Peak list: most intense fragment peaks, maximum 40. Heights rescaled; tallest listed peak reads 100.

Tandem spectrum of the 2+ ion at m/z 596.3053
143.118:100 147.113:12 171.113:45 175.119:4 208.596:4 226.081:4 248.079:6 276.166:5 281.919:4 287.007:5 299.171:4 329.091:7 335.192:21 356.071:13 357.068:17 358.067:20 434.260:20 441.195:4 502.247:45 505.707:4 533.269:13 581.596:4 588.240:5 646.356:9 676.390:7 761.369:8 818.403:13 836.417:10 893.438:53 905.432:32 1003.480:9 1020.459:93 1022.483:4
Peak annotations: y1 at 147.113 | y3 at 335.192 | y4 at 434.260 | y6 at 676.390 | y7 at 836.417 | y8 at 893.438 | b2 at 171.113 | b3 at 299.171 | y7-H2O at 818.403 | y9-H2O at 1003.480 | y9-H2O(2+) at 502.247 | a2 at 143.118
Proposed peptide: VAQGC(cam)EIVTSK, near certain
Formula: C49H86N14O18S; Monoisotopic mass: 1190.5965 Da; Error: -0.4 ppm; Share of listed intensity explained: 56%; Precursor neutral mass: 1190.596 Da; Order not fixed by the main ion series: V1-A2, E6-I7, T9-S10

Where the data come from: The sample derives from Caenorhabditis elegans. The sample: material: whole worm lysate, RNA bait pulldown; time: gravid adult; medium: NGM plates with E. coli HB101. Digested with trypsin. MS/MS acquired on Q Exactive. The software merged each recognised isotope cluster into one peak at charge 1.